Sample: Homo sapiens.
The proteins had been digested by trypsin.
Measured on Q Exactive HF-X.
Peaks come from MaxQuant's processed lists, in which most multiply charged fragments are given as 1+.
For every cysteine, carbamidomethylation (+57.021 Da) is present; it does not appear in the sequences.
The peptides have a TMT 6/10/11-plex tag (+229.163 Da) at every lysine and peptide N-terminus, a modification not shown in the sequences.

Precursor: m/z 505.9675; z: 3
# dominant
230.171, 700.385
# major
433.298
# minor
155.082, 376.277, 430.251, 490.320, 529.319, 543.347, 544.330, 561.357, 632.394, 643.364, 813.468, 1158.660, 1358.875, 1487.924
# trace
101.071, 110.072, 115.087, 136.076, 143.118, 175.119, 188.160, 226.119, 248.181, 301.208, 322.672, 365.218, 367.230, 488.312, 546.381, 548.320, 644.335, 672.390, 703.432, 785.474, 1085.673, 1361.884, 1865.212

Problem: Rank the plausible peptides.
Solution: AEVNGLAAQGK [secure, 99%]

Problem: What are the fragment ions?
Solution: 101.071 is Q immonium, 230.171 is cleaved tag, 301.208 is b1+, 376.277 is y1+, 430.251 is b2+, 433.298 is y2+, 529.319 is b3+, 543.347 is y3-H2O+, 544.330 is y3-NH3+, 561.357 is y3+, 632.394 is y4+, 643.364 is b4+, 672.390 is a5+, 700.385 is b5+, 703.432 is y5+, 785.474 is a6+, 813.468 is b6+

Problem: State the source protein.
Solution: Fructose-bisphosphate aldolase C (ALDOC, P09972), residues 332 to 342.